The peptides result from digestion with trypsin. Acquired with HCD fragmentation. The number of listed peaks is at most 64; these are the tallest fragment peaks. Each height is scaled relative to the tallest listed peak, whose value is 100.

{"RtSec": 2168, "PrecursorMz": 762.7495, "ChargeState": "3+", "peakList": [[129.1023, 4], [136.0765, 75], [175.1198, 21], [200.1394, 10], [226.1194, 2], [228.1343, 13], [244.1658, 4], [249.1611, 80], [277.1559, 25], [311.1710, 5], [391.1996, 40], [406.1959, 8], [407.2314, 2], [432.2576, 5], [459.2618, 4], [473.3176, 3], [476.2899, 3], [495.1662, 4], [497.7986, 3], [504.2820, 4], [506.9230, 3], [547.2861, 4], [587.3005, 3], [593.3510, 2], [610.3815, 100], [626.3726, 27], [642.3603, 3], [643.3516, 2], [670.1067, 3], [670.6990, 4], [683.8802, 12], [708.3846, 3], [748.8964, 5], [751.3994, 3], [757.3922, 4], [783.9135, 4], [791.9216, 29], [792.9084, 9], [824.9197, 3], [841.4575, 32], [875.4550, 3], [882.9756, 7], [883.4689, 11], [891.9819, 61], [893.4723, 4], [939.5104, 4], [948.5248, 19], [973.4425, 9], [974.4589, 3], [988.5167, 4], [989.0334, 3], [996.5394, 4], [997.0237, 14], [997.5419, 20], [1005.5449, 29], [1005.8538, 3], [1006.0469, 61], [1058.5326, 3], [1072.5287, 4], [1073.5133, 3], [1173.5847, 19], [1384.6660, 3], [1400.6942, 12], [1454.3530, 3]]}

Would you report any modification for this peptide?
Nope.

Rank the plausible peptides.
* YLNLTVSEDKERLDHGKLR - almost certain

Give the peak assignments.
136.08	Y immonium
175.12	y1
200.14	y3-NH3++
228.13	int LN
249.16	a2
277.16	b2
391.20	b3
473.32	y4
476.29	a4
497.80	y8++
504.28	b4
593.35	y5-NH3
610.38	y5
626.37	y10++
670.70	y17+++
683.88	y11++
708.38	y6-NH3
791.92	y13++
841.46	y14++
882.98	y15-H2O++
883.47	y15-NH3++
891.98	y15++
939.51	y16-H2O++
948.52	y16++
996.54	y17-H2O++
997.02	y17-NH3++
1005.54	y17++
1006.05	y17++ M+1